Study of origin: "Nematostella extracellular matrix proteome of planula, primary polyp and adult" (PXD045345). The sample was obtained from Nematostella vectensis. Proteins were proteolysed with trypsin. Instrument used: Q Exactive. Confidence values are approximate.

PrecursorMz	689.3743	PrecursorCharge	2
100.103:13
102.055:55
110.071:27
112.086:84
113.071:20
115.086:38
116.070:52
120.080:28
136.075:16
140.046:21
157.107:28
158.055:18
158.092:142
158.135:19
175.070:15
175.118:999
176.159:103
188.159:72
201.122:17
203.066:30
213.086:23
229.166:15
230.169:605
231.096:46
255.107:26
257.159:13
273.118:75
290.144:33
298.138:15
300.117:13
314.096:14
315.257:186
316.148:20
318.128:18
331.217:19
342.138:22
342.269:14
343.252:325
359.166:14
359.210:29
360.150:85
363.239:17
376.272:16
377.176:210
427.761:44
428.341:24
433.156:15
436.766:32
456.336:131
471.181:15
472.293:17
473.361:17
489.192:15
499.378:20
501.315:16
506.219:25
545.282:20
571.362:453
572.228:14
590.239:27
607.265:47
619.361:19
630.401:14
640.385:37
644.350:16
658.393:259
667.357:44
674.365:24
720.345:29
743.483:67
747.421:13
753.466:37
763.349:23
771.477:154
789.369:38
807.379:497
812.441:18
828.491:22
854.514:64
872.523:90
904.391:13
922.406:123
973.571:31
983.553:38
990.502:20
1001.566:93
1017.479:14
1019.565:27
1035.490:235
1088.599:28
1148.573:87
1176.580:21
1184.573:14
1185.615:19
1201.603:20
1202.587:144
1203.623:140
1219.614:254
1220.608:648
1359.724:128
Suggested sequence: (+229.16)-LLDSITESDR
Estimated probability: 0.99
Modifications: a TMT 6/10/11-plex tag on the N-terminus; Chemical formula: C55[13C]4H101N14[15N]O22; Mass error: -0.7 ppm; Bonds covered: 9 of 9; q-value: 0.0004; Protein: EF-hand domain-containing protein (NEMVEDRAFT_v1g160849, A7RN85); Protein's organism: Nematostella vectensis; Observed mass: 1376.734 Da
Peak identities: 175.118 = y1 | 290.144 = y2 | 377.176 = y3 | 506.219 = y4 | 607.265 = y5 | 720.345 = y6 | 807.379 = y7 | 922.406 = y8 | 1035.490 = y9 | 343.252 = b1 | 456.336 = b2 | 571.362 = b3 | 658.393 = b4 | 771.477 = b5 | 872.523 = b6 | 1001.566 = b7 | 1088.599 = b8 | 1203.623 = b9 | 157.107 = y1-H2O | 158.092 = y1-NH3 | 273.118 = y2-NH3 | 359.166 = y3-H2O | 360.150 = y3-NH3 | 489.192 = y4-NH3 | 590.239 = y5-NH3 | 789.369 = y7-H2O | 904.391 = y8-H2O | 1017.479 = y9-H2O | 640.385 = b4-H2O | 753.466 = b5-H2O | 854.514 = b6-H2O | 983.553 = b7-H2O | 1185.615 = b9-H2O | 315.257 = a1 | 428.341 = a2 | 630.401 = a4 | 743.483 = a5 | 973.571 = a7 | 175.070 = internal-DS-CO | 201.122 = internal-SI | 203.066 = internal-DS | 213.086 = internal-TE-H2O | 231.096 = internal-TE | 298.138 = internal-LDS-H2O | 300.117 = internal-TES-H2O | 316.148 = internal-LDS | 318.128 = internal-TES | 433.156 = internal-TESD | 102.055 = imm. E | 112.086 = imm. R-NH3 | 230.169 = whole tag